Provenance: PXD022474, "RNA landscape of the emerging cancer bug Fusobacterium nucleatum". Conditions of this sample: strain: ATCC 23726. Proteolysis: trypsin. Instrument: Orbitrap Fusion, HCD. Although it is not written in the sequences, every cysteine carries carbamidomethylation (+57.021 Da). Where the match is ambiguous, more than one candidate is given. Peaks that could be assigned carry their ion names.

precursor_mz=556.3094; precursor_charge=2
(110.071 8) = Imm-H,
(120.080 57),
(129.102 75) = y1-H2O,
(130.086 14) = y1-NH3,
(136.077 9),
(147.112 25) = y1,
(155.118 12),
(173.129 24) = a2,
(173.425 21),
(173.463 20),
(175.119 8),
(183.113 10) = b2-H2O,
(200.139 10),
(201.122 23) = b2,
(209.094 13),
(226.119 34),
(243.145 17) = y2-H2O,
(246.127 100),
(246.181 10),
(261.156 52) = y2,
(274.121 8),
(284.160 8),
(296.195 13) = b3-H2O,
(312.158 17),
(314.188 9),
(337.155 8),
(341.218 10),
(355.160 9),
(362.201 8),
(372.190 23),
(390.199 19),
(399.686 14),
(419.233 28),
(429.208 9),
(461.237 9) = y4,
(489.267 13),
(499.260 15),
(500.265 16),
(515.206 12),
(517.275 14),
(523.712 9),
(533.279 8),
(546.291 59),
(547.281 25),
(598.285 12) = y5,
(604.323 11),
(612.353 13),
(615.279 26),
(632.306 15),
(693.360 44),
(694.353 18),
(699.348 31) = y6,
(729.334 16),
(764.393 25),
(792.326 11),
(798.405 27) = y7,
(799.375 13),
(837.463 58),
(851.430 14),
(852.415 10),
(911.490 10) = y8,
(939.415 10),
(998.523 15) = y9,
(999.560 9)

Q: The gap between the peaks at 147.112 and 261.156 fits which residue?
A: Observed 114.044, residue mass 114.043, matched to asparagine (N).

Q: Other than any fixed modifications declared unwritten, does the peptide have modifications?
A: No, nothing to report.

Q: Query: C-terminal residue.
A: Lysine [K].

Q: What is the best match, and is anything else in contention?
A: ISIVTHEANK (prob. 98%)